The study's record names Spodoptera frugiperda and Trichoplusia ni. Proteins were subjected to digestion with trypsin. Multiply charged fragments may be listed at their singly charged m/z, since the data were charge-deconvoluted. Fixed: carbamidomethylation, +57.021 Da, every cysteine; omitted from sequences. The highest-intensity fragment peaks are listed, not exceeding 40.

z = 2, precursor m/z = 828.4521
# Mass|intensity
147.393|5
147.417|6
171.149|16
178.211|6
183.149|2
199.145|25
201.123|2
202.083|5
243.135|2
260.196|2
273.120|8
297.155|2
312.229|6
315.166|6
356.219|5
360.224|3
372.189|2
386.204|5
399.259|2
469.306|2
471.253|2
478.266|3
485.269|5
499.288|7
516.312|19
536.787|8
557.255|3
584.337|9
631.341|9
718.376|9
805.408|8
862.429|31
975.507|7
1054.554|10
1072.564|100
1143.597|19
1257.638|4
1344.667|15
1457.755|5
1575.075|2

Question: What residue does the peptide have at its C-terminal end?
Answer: K (lysine).

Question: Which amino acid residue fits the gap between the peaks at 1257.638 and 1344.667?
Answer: Measured gap 87.029 versus residue mass 87.032: a match to serine (S).

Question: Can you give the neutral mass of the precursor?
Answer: Take the m/z, subtract 1.00728, multiply what remains by 2, and you get 1654.890 Da.

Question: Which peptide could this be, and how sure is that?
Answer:
* VVLSNAPLGSSN[Deamidated]QQIK [98%]

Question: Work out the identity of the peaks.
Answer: 260.196 is y2 +IK, 516.312 is y4 +QQ, 631.341 is y5 +N[Deamidated], 718.376 is y6 +S, 805.408 is y7 +S, 862.429 is y8 +G, 975.507 is y9 +L, 1072.564 is y10 +P, 536.787 is y10²⁺, 1143.597 is y11 +A, 1257.638 is y12 +N, 1344.667 is y13 +S, 1457.755 is y14 +L, 199.145 is b2 +VV, 312.229 is b3 +L, 399.259 is b4 +S, 584.337 is b6 +NA, 499.288 is y4-NH3, 1054.554 is y10-H2O, 171.149 is a2, 201.123 is int. LS, 202.083 is int. SN, 273.120 is int. SNA, 297.155 is int. LSN-H2O, 315.166 is int. LSN, 386.204 is int. LSNA, 557.255 is int. PLGSSN[Deamidated]